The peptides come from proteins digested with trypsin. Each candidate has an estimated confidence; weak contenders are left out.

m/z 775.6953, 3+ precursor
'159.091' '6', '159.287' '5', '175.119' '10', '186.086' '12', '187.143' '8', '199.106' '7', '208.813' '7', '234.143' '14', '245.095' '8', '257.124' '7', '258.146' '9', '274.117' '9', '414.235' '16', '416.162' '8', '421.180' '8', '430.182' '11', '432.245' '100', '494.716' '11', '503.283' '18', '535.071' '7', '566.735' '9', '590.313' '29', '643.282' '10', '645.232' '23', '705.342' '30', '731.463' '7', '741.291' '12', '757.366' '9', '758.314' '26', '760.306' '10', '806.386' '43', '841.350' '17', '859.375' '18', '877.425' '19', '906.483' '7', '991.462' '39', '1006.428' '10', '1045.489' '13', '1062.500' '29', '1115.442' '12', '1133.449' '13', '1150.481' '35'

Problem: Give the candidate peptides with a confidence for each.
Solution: DPM(ox)GNNITFSGLANATDSAPTSK [almost certain]

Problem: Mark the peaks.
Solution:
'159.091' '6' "unknown", '159.287' '5' "unknown", '175.119' '10' "unknown", '186.086' '12' "int. AN", '187.143' '8' "unknown", '199.106' '7' "int. PT", '208.813' '7' "unknown", '234.143' '14' "y2", '245.095' '8' "int. PM(ox)", '257.124' '7' "int. ANA", '258.146' '9' "int. SGL", '274.117' '9' "unknown", '414.235' '16' "y4-18", '416.162' '8' "int. PM(ox)GN", '421.180' '8' "unknown", '430.182' '11' "unknown", '432.245' '100' "y4", '494.716' '11' "unknown", '503.283' '18' "y5", '535.071' '7' "unknown", '566.735' '9' "unknown", '590.313' '29' "y6", '643.282' '10' "int. PM(ox)GNNI", '645.232' '23' "b6", '705.342' '30' "y7", '731.463' '7' "unknown", '741.291' '12' "b7-17", '757.366' '9' "unknown", '758.314' '26' "b7", '760.306' '10' "unknown", '806.386' '43' "y8", '841.350' '17' "b8-18", '859.375' '18' "unknown", '877.425' '19' "y9", '906.483' '7' "unknown", '991.462' '39' "y10", '1006.428' '10' "b9", '1045.489' '13' "y11-17", '1062.500' '29' "y11", '1115.442' '12' "unknown", '1133.449' '13' "b11-17", '1150.481' '35' "b11"

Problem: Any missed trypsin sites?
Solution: Zero missed sites.

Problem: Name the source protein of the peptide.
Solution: ATP-dependent 6-phosphofructokinase subunit alpha (PFK1, P16861), residues 149 to 171.